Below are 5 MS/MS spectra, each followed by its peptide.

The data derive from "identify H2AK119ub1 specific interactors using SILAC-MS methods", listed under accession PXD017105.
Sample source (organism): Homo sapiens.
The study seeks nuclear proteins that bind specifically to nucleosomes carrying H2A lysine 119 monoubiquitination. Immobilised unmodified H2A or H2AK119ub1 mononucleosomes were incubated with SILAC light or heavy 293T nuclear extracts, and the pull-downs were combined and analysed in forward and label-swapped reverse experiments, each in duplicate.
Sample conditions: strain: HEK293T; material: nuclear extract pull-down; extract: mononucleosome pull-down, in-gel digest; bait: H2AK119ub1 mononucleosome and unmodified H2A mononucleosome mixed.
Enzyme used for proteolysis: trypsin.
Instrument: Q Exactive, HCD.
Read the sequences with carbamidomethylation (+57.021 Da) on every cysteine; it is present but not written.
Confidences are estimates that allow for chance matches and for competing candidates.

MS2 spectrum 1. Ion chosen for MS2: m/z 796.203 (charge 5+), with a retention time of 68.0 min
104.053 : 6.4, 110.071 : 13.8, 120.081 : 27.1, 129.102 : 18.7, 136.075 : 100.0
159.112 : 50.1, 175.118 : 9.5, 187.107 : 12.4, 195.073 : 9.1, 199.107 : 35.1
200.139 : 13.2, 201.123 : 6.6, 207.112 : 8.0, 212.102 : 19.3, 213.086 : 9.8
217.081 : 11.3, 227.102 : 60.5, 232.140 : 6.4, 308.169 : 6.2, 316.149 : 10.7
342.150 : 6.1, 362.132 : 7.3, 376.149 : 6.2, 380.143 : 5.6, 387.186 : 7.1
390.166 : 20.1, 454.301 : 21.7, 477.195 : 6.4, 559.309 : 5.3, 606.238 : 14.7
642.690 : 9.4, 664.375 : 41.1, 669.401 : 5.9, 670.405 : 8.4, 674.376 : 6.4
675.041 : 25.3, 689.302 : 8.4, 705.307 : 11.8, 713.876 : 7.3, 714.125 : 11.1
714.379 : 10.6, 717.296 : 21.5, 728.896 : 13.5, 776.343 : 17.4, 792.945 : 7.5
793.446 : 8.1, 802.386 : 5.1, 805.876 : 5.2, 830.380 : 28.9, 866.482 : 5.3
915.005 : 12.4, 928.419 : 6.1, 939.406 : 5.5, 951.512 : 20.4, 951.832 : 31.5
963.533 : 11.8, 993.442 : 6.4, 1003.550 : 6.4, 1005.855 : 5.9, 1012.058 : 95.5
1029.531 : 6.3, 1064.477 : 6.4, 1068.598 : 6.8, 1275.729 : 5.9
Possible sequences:
1) SVPEYSEVAYPDYFGHIPPPFKEPILERPYGVQR: 90%
PTMs: none | Bond coverage: 13 of 33 | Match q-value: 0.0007 | From protein: Cytosolic carboxypeptidase 1 (AGTPBP1, Q9UPW5) | Protein positions: 639-672 | Neutral mass: 3975.979 Da
Matched peaks:
104.053 : 6.4 none, 110.071 : 13.8 H immonium, 120.081 : 27.1 F immonium, 129.102 : 18.7 none, 136.075 : 100.0 Y immonium
159.112 : 50.1 a2, 175.118 : 9.5 y1, 187.107 : 12.4 b2, 195.073 : 9.1 none, 199.107 : 35.1 internal-PE-28
200.139 : 13.2 none, 201.123 : 6.6 none, 207.112 : 8.0 none, 212.102 : 19.3 none, 213.086 : 9.8 internal-PD
217.081 : 11.3 internal-SE, 227.102 : 60.5 internal-PE, 232.140 : 6.4 none, 308.169 : 6.2 internal-GHI, 316.149 : 10.7 internal-SEV
342.150 : 6.1 none, 362.132 : 7.3 internal-EYS-18, 376.149 : 6.2 internal-YPD, 380.143 : 5.6 internal-EYS, 387.186 : 7.1 internal-SEVA
390.166 : 20.1 internal-PEY, 454.301 : 21.7 none, 477.195 : 6.4 internal-PEYS, 559.309 : 5.3 y9^2, 606.238 : 14.7 internal-PEYSE
642.690 : 9.4 y16^3, 664.375 : 41.1 y11^2, 669.401 : 5.9 none, 670.405 : 8.4 none, 674.376 : 6.4 none
675.041 : 25.3 y17^3, 689.302 : 8.4 none, 705.307 : 11.8 internal-PEYSEV, 713.876 : 7.3 none, 714.125 : 11.1 none
714.379 : 10.6 none, 717.296 : 21.5 internal-PDYFGH, 728.896 : 13.5 y12^2, 776.343 : 17.4 none, 792.945 : 7.5 y13^2
793.446 : 8.1 y13^2 M+1, 802.386 : 5.1 none, 805.876 : 5.2 none, 830.380 : 28.9 none, 866.482 : 5.3 y14^2
915.005 : 12.4 y15^2, 928.419 : 6.1 none, 939.406 : 5.5 none, 951.512 : 20.4 none, 951.832 : 31.5 none
963.533 : 11.8 y16^2, 993.442 : 6.4 none, 1003.550 : 6.4 y17-17^2, 1005.855 : 5.9 y25^3, 1012.058 : 95.5 y17^2
1029.531 : 6.3 y26^3, 1064.477 : 6.4 none, 1068.598 : 6.8 y18^2, 1275.729 : 5.9 none

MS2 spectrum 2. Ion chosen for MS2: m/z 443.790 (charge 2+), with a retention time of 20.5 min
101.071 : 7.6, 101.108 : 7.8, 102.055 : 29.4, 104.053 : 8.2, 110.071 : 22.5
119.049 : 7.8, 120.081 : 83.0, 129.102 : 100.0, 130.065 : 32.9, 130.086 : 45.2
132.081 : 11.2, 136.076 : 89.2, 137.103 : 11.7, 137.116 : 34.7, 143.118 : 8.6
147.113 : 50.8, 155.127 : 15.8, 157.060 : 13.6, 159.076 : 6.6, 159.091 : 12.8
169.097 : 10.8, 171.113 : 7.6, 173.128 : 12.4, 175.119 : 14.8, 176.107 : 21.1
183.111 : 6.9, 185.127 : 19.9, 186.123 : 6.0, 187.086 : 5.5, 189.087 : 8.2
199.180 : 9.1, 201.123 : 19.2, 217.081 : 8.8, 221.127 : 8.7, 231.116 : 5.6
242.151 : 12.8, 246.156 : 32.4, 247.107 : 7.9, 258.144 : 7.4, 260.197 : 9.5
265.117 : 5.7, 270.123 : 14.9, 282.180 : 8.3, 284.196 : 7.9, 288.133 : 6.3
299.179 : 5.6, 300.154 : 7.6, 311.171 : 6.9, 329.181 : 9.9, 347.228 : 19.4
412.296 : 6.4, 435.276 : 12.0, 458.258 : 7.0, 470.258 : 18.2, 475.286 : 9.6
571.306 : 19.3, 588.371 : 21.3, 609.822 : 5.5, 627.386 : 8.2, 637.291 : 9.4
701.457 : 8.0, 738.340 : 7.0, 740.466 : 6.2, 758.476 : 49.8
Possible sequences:
1) KGILQSLK: 99%
PTMs: none | Bond coverage: 7 of 7 | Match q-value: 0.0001 | From protein: Cytosolic carboxypeptidase 1 (AGTPBP1, Q9UPW5) | Protein positions: 270-277 | Neutral mass: 885.565 Da
Matched peaks:
101.071 : 7.6 Q immonium, 101.108 : 7.8 a1, 102.055 : 29.4 none, 104.053 : 8.2 none, 110.071 : 22.5 none
119.049 : 7.8 none, 120.081 : 83.0 none, 129.102 : 100.0 y1-18, 130.065 : 32.9 none, 130.086 : 45.2 y1-17
132.081 : 11.2 none, 136.076 : 89.2 none, 137.103 : 11.7 none, 137.116 : 34.7 none, 143.118 : 8.6 none
147.113 : 50.8 y1, 155.127 : 15.8 none, 157.060 : 13.6 none, 159.076 : 6.6 none, 159.091 : 12.8 none
169.097 : 10.8 b2-17, 171.113 : 7.6 none, 173.128 : 12.4 none, 175.119 : 14.8 none, 176.107 : 21.1 none
183.111 : 6.9 none, 185.127 : 19.9 none, 186.123 : 6.0 b2, 187.086 : 5.5 none, 189.087 : 8.2 none
199.180 : 9.1 none, 201.123 : 19.2 none, 217.081 : 8.8 none, 221.127 : 8.7 none, 231.116 : 5.6 none
242.151 : 12.8 none, 246.156 : 32.4 none, 247.107 : 7.9 none, 258.144 : 7.4 none, 260.197 : 9.5 y2
265.117 : 5.7 none, 270.123 : 14.9 none, 282.180 : 8.3 b3-17, 284.196 : 7.9 internal-GIL, 288.133 : 6.3 none
299.179 : 5.6 none, 300.154 : 7.6 none, 311.171 : 6.9 internal-LQS-18, 329.181 : 9.9 internal-LQS, 347.228 : 19.4 y3
412.296 : 6.4 b4, 435.276 : 12.0 precursor-17^2, 458.258 : 7.0 y4-17, 470.258 : 18.2 none, 475.286 : 9.6 y4
571.306 : 19.3 none, 588.371 : 21.3 y5, 609.822 : 5.5 none, 627.386 : 8.2 b6, 637.291 : 9.4 none
701.457 : 8.0 y6, 738.340 : 7.0 none, 740.466 : 6.2 b7, 758.476 : 49.8 y7

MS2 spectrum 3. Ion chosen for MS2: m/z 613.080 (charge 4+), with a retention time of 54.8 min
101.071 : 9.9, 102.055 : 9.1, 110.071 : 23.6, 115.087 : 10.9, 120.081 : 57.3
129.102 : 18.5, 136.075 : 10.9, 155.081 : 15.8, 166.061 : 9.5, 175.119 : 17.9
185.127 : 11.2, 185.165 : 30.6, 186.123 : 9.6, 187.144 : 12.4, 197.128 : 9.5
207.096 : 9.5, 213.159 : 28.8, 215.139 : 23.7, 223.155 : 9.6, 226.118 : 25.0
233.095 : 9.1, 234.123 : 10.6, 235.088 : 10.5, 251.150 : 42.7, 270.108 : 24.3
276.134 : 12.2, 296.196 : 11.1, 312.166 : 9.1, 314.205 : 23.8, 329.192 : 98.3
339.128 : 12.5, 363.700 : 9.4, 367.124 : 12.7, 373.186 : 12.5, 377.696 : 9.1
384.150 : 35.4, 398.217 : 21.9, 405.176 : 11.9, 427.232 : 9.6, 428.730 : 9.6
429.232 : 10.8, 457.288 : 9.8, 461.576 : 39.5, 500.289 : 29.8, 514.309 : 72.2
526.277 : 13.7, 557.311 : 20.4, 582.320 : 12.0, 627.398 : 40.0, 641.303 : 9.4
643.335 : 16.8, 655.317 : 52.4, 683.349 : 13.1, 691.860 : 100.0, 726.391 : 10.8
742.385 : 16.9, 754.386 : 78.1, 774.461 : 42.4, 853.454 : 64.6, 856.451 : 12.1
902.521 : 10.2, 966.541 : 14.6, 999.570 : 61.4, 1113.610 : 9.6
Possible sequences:
1) LHFQEVVLTPGDNPQFLGKPGR: 99%
PTMs: none | Bond coverage: 18 of 21 | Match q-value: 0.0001 | From protein: TATA box-binding protein-associated factor RNA polymerase I subunit C (TAF1C, Q15572) | Protein positions: 240-261 | Neutral mass: 2448.291 Da
Matched peaks:
101.071 : 9.9 Q immonium, 102.055 : 9.1 E immonium, 110.071 : 23.6 H immonium, 115.087 : 10.9 none, 120.081 : 57.3 F immonium
129.102 : 18.5 none, 136.075 : 10.9 none, 155.081 : 15.8 internal-PG, 166.061 : 9.5 none, 175.119 : 17.9 y1
185.127 : 11.2 none, 185.165 : 30.6 internal-VL-28, 186.123 : 9.6 internal-GK, 187.144 : 12.4 internal-LT-28, 197.128 : 9.5 internal-LT-18
207.096 : 9.5 none, 213.159 : 28.8 internal-VL, 215.139 : 23.7 internal-LT, 223.155 : 9.6 a2, 226.118 : 25.0 internal-PQ
233.095 : 9.1 none, 234.123 : 10.6 none, 235.088 : 10.5 none, 251.150 : 42.7 b2, 270.108 : 24.3 internal-PGD
276.134 : 12.2 internal-FQ, 296.196 : 11.1 internal-VLT-18, 312.166 : 9.1 y3-17, 314.205 : 23.8 internal-VLT, 329.192 : 98.3 y3
339.128 : 12.5 none, 363.700 : 9.4 none, 367.124 : 12.7 none, 373.186 : 12.5 internal-PQF, 377.696 : 9.1 b6^2
384.150 : 35.4 internal-PGDN, 398.217 : 21.9 b3, 405.176 : 11.9 internal-FQE, 427.232 : 9.6 b7^2, 428.730 : 9.6 none
429.232 : 10.8 none, 457.288 : 9.8 y4, 461.576 : 39.5 y13^3, 500.289 : 29.8 y9^2, 514.309 : 72.2 y5
526.277 : 13.7 b4, 557.311 : 20.4 y10^2, 582.320 : 12.0 none, 627.398 : 40.0 y6, 641.303 : 9.4 none
643.335 : 16.8 y12^2, 655.317 : 52.4 b5, 683.349 : 13.1 y13-17^2, 691.860 : 100.0 y13^2, 726.391 : 10.8 a6
742.385 : 16.9 y14^2, 754.386 : 78.1 b6, 774.461 : 42.4 y7, 853.454 : 64.6 b7, 856.451 : 12.1 none
902.521 : 10.2 y8, 966.541 : 14.6 b8, 999.570 : 61.4 y9, 1113.610 : 9.6 y10

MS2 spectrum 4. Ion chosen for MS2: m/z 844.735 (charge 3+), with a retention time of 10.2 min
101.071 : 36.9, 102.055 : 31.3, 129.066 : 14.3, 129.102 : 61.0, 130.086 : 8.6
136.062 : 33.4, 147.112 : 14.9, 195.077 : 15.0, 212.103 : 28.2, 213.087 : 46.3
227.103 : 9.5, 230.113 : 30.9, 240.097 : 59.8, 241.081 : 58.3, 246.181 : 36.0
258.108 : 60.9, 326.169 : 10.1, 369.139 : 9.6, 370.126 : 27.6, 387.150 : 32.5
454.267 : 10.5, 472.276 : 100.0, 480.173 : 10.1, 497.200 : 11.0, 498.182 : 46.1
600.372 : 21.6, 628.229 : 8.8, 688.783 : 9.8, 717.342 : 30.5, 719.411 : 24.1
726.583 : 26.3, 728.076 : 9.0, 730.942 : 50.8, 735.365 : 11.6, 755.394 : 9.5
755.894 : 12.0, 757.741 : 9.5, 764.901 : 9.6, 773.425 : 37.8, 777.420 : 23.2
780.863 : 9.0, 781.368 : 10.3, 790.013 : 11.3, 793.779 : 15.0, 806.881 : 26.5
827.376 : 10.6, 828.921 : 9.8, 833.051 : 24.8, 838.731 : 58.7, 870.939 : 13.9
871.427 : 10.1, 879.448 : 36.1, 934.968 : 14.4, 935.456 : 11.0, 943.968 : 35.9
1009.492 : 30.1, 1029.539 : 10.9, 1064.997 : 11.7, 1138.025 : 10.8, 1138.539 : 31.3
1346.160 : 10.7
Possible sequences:
1) QEEQMETEQQNKDEGKKPEVK: 99%
PTMs: none | Bond coverage: 11 of 20 | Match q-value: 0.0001 | From protein: PC4 and SFRS1-interacting protein (PSIP1, O75475) | Protein positions: 318-338 | Neutral mass: 2531.183 Da
Matched peaks:
101.071 : 36.9 a1, 102.055 : 31.3 E immonium, 129.066 : 14.3 none, 129.102 : 61.0 y1-18, 130.086 : 8.6 y1-17
136.062 : 33.4 none, 147.112 : 14.9 y1, 195.077 : 15.0 none, 212.103 : 28.2 none, 213.087 : 46.3 none
227.103 : 9.5 internal-PE, 230.113 : 30.9 a2, 240.097 : 59.8 b2-18, 241.081 : 58.3 b2-17, 246.181 : 36.0 y2
258.108 : 60.9 b2, 326.169 : 10.1 internal-PEV, 369.139 : 9.6 b3-18, 370.126 : 27.6 b3-17, 387.150 : 32.5 b3
454.267 : 10.5 y4-18, 472.276 : 100.0 y4, 480.173 : 10.1 none, 497.200 : 11.0 b4-18, 498.182 : 46.1 b4-17
600.372 : 21.6 y5, 628.229 : 8.8 b5-18, 688.783 : 9.8 none, 717.342 : 30.5 none, 719.411 : 24.1 none
726.583 : 26.3 none, 728.076 : 9.0 none, 730.942 : 50.8 none, 735.365 : 11.6 none, 755.394 : 9.5 y13-18^2
755.894 : 12.0 y13-17^2, 757.741 : 9.5 none, 764.901 : 9.6 none, 773.425 : 37.8 none, 777.420 : 23.2 none
780.863 : 9.0 none, 781.368 : 10.3 none, 790.013 : 11.3 none, 793.779 : 15.0 none, 806.881 : 26.5 none
827.376 : 10.6 none, 828.921 : 9.8 y14^2, 833.051 : 24.8 none, 838.731 : 58.7 precursor-18^3, 870.939 : 13.9 y15-17^2
871.427 : 10.1 none, 879.448 : 36.1 y15^2, 934.968 : 14.4 y16-18^2, 935.456 : 11.0 y16-17^2, 943.968 : 35.9 y16^2
1009.492 : 30.1 y17^2, 1029.539 : 10.9 y9, 1064.997 : 11.7 y18-17^2, 1138.025 : 10.8 y19^2, 1138.539 : 31.3 none
1346.160 : 10.7 none

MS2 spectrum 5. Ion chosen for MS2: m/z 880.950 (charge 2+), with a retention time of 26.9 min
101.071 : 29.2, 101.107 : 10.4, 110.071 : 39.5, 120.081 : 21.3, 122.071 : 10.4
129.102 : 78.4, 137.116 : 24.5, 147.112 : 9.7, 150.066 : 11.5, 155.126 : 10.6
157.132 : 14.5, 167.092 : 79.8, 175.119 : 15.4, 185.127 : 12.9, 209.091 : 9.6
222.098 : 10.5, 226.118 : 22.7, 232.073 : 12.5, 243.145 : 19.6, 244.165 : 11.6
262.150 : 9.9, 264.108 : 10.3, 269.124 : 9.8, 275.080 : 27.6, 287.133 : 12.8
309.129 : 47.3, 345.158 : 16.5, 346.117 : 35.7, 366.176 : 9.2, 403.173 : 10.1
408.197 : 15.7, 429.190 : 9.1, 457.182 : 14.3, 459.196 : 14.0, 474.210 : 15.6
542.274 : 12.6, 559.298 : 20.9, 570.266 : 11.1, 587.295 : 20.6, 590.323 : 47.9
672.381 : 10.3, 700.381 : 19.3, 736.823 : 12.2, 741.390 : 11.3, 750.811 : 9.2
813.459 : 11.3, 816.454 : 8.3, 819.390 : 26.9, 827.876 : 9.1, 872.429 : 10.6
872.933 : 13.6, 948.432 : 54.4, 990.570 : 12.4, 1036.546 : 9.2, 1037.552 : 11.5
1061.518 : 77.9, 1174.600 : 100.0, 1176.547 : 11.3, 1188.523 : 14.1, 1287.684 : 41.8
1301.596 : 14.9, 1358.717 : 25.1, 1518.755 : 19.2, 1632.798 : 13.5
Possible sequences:
1) KNCAILIENDQSISR: 99%
PTMs: only the fixed ones | Bond coverage: 11 of 14 | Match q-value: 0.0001 | From protein: Nibrin (NBN, O60934) | Protein positions: 29-43 | Neutral mass: 1759.885 Da
Matched peaks:
101.071 : 29.2 Q immonium, 101.107 : 10.4 a1, 110.071 : 39.5 none, 120.081 : 21.3 none, 122.071 : 10.4 none
129.102 : 78.4 none, 137.116 : 24.5 none, 147.112 : 9.7 none, 150.066 : 11.5 none, 155.126 : 10.6 none
157.132 : 14.5 internal-AI-28, 167.092 : 79.8 none, 175.119 : 15.4 y1, 185.127 : 12.9 internal-AI, 209.091 : 9.6 none
222.098 : 10.5 none, 226.118 : 22.7 b2-17, 232.073 : 12.5 internal-CA, 243.145 : 19.6 b2, 244.165 : 11.6 none
262.150 : 9.9 y2, 264.108 : 10.3 none, 269.124 : 9.8 none, 275.080 : 27.6 internal-NC, 287.133 : 12.8 none
309.129 : 47.3 none, 345.158 : 16.5 internal-CAI, 346.117 : 35.7 internal-NCA, 366.176 : 9.2 none, 403.173 : 10.1 b3
408.197 : 15.7 none, 429.190 : 9.1 none, 457.182 : 14.3 b4-17, 459.196 : 14.0 none, 474.210 : 15.6 b4
542.274 : 12.6 none, 559.298 : 20.9 a5, 570.266 : 11.1 b5-17, 587.295 : 20.6 b5, 590.323 : 47.9 y5
672.381 : 10.3 a6, 700.381 : 19.3 b6, 736.823 : 12.2 none, 741.390 : 11.3 none, 750.811 : 9.2 none
813.459 : 11.3 b7, 816.454 : 8.3 none, 819.390 : 26.9 y7, 827.876 : 9.1 none, 872.429 : 10.6 precursor-17^2
872.933 : 13.6 precursor-17^2 M+1, 948.432 : 54.4 y8, 990.570 : 12.4 none, 1036.546 : 9.2 none, 1037.552 : 11.5 none
1061.518 : 77.9 y9, 1174.600 : 100.0 y10, 1176.547 : 11.3 none, 1188.523 : 14.1 none, 1287.684 : 41.8 y11
1301.596 : 14.9 none, 1358.717 : 25.1 y12, 1518.755 : 19.2 y13, 1632.798 : 13.5 y14